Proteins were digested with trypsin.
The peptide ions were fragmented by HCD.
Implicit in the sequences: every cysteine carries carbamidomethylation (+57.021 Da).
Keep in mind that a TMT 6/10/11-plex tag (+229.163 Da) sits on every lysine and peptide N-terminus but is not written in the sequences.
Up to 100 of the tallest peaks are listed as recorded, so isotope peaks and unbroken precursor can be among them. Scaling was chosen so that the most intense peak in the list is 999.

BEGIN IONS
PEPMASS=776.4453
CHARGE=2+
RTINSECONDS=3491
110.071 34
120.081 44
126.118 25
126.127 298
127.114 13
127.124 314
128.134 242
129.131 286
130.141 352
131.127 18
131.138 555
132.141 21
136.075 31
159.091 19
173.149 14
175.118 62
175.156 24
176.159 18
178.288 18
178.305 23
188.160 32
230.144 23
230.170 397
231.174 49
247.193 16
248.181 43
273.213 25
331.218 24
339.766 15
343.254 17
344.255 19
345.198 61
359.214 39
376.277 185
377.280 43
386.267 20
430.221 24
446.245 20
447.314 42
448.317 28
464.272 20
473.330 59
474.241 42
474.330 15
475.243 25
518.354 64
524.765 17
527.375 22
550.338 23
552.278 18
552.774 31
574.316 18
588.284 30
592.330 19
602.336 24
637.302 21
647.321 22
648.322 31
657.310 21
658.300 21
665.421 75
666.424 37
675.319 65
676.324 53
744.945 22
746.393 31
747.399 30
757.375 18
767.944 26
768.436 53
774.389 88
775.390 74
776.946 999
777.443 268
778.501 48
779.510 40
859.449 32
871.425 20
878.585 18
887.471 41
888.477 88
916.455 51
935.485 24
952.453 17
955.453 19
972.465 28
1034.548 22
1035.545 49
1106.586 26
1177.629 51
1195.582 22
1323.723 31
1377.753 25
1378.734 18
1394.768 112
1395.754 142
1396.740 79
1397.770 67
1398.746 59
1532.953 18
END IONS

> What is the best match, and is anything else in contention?
DENSVIFAAK
Chance of being right: 99%

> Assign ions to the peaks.
131.138 tag reporter, 230.170 tag ion, 130.141 tag reporter, 127.124 tag reporter, 126.127 tag reporter, 129.131 tag reporter, 128.134 tag reporter, 376.277 y1, 774.389 b5, 665.421 y4, 775.390 b5 iso1, 675.319 b4, 518.354 y3, 345.198 b1, 676.324 b4 iso1, 231.174 tag ion iso1, 778.501 y5, 120.081 immonium F, 377.280 y1 iso1, 447.314 y2, 474.241 b2, 887.471 b6, 779.510 y5 iso1, 666.424 y4 iso1, 746.393 a5, 588.284 b3, 747.399 a5 iso1, 475.243 b2 iso1, 126.118 tag reporter, 647.321 a4, 1034.548 b7, 132.141 tag reporter iso1, 657.310 b4-H2O, 446.245 a2

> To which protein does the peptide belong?
Son of sevenless homolog 2 (Sos2, Q02384, Mus musculus), residues 519 to 528.